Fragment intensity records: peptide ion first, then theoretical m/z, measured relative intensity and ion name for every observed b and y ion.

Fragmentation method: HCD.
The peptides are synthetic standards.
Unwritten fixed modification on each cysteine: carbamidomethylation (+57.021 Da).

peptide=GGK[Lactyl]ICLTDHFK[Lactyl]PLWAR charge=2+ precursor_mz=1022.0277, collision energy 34
115.050  3 "b(2)+"
175.119  25 "y(1)+"
246.156  10 "y(2)+"
315.166  100 "b(3)+"
428.250  9 "b(4)+"
432.235  10 "y(3)+"
545.319  6 "y(4)+"
563.811  6 "y(8)++"
642.372  70 "y(5)+"
671.849  3 "y(10)++"
728.391  5 "y(11)++"
842.488  34 "y(6)+"
989.557  32 "y(7)+"
1126.616  57 "y(8)+"
1241.643  23 "y(9)+"
1342.690  38 "y(10)+"
1401.683  3 "b(11)+"
1455.774  20 "y(11)+"

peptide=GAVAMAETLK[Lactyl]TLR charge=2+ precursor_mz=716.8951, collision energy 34
129.066  3 "b(2)+"
175.119  24 "y(1)+"
228.134  53 "b(3)+"
288.203  6 "y(2)+"
299.171  26 "b(4)+"
389.251  16 "y(3)+"
402.253  1 "y(6)++"
430.212  4 "b(5)+"
501.249  2 "b(6)+"
589.367  21 "y(4)+"
702.451  18 "y(5)+"
803.499  39 "y(6)+"
932.541  55 "y(7)+"
1003.578  100 "y(8)+"
1134.619  66 "y(9)+"
1205.656  48 "y(10)+"
1304.724  2 "y(11)+"

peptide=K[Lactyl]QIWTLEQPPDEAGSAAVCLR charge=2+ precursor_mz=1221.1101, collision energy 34
175.119  18 "y(1)+"
288.203  5 "y(2)+"
329.182  100 "b(2)+"
442.266  82 "b(3)+"
628.345  11 "b(4)+"
729.393  17 "b(5)+"
842.477  8 "b(6)+"
971.520  7 "b(7)+"

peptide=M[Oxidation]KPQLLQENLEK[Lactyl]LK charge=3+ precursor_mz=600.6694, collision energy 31
147.113  92 "y(1)+"
251.128  17 "b(4)++"
260.197  42 "y(2)+"
276.138  48 "b(2)+"
295.181  8 "y(4)++"
307.670  25 "b(5)++"
351.723  13 "y(5)++"
364.212  23 "b(6)++"
373.190  94 "b(3)+"
428.241  29 "b(7)++"
460.313  47 "y(3)+"
492.763  19 "b(8)++"
501.249  79 "b(4)+"
549.784  9 "b(9)++"
589.356  82 "y(4)+"
614.333  93 "b(5)+"
702.440  72 "y(5)+"
727.417  29 "b(6)+"
816.483  100 "y(6)+"
827.448  7 "b(13)++"
855.476  20 "b(7)+"
945.525  53 "y(7)+"
984.518  15 "b(8)+"
1073.584  45 "y(8)+"
1186.668  3 "y(9)+"
1211.645  2 "b(10)+"

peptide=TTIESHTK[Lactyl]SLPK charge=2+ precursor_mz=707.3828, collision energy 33
147.113  13 "y(1)+"
203.103  30 "b(2)+"
244.166  100 "y(2)+"
316.187  5 "b(3)+"
357.250  7 "y(3)+"
441.756  8 "y(7)++"
444.282  7 "y(4)+"
445.229  7 "b(4)+"
485.272  13 "y(8)++"
485.746  2 "b(8)++"
529.262  2 "b(9)++"
532.261  2 "b(5)+"
549.793  9 "y(9)++"
606.335  21 "y(10)++"
644.398  10 "y(5)+"
656.859  15 "y(11)++"
669.320  5 "b(6)+"
745.445  23 "y(6)+"
770.368  7 "b(7)+"
882.504  22 "y(7)+"
969.536  40 "y(8)+"
1057.516  16 "b(9)+"
1098.579  37 "y(9)+"
1170.600  10 "b(10)+"
1211.663  16 "y(10)+"